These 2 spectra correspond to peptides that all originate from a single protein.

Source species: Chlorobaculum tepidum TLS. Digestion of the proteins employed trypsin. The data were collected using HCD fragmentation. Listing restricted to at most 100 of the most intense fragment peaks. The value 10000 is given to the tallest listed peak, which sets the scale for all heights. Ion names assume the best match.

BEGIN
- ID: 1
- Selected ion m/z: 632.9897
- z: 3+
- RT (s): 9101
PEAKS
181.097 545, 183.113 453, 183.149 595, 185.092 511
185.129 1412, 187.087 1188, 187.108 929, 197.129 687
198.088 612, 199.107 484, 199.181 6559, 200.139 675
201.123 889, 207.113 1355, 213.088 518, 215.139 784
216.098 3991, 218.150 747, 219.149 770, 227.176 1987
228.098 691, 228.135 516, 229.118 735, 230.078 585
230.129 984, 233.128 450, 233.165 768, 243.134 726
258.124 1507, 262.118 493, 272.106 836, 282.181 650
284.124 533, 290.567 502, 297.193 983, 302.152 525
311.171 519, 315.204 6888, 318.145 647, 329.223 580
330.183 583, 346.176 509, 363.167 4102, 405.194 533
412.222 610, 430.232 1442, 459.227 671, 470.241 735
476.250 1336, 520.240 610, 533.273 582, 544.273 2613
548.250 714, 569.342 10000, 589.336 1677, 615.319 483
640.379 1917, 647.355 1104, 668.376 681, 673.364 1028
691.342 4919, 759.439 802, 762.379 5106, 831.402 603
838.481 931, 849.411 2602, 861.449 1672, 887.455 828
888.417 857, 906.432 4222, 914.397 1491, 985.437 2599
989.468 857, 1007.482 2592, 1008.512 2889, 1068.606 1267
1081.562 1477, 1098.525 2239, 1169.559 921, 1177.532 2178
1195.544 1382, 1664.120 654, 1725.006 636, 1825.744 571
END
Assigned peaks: {"y2 +AK": 218.150, "y3 +P": 315.204, "y4 +D": 430.232, "y5 +N": 544.273, "y6 +F": 691.342, "y6(2+)": 346.176, "y7 +A": 762.379, "y8 +S": 849.411, "y9 +G": 906.432, "y10 +T": 1007.482, "y12 +GM": 1195.544, "b2 +LI": 227.176, "b5 +TNF": 589.336, "b7 +IG": 759.439, "y2-H2O": 200.139, "y2-NH3": 201.123, "y3-H2O": 297.193, "y4-H2O": 412.222, "y8-H2O": 831.402, "y9-H2O": 888.417, "y10-H2O": 989.468, "y12-H2O": 1177.532, "a2": 199.181, "internal-DP-CO": 185.092, "internal-IT-H2O": 197.129, "internal-TN-H2O": 198.088, "internal-DP": 213.088, "internal-IT": 215.139, "internal-TN": 216.098, "internal-ND": 230.078, "internal-NF": 262.118, "internal-DPA": 284.124, "internal-IGM": 302.152, "internal-TNF": 363.167, "internal-ITNF": 476.250}
Best candidate: LITNFIGMTGSAFNDPAK
Confidence: high
Competing matches: none

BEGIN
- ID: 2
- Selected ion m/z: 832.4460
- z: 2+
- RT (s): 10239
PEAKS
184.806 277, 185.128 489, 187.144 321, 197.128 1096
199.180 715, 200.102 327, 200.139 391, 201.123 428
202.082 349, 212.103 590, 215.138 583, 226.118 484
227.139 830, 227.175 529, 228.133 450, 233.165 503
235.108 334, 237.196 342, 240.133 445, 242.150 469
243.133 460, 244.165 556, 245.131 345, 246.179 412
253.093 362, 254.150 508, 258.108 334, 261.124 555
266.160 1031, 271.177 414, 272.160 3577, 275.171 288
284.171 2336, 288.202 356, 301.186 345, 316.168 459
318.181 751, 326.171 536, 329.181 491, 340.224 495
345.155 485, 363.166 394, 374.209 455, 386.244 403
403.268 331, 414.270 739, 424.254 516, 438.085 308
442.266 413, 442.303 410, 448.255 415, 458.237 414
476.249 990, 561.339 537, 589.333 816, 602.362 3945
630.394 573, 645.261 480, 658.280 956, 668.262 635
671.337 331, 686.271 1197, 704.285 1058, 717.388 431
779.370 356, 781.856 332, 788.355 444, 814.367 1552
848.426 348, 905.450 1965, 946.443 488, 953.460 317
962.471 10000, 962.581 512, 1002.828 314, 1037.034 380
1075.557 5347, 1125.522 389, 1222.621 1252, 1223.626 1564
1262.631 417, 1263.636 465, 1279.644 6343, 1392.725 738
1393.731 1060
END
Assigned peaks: {"y2 +IR": 288.202, "y5 +SNI": 602.362, "y6 +D": 717.388, "y7 +M": 848.426, "y8 +G": 905.450, "y9 +G": 962.471, "y10 +I": 1075.557, "y11 +F": 1222.621, "y12 +G": 1279.644, "y13 +I": 1392.725, "b3 +TGI": 272.160, "b5 +IG": 442.266, "b6 +F": 589.333, "y2-NH3": 271.177, "b3-H2O": 254.150, "b5-H2O": 424.254, "a3": 244.165, "a5": 414.270, "a6": 561.339, "internal-II-CO": 199.180, "internal-NI-CO": 200.139, "internal-SN": 202.082, "internal-II": 227.175, "internal-NI": 228.133, "internal-IGF": 318.181, "y11 M+1": 1223.626, "y13 M+1": 1393.731}
Best candidate: TGIIGFIGGMDSNIIR
Confidence: high
Competing matches: none

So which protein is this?
Basic membrane protein A (bmpA, Q8KDL1).

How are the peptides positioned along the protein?
TGIIGFIGGMDSNIIR (168-183), LITNFIGMTGSAFNDPAK (202-219).

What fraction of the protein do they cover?
Of 347 residues, they cover 34 (10%).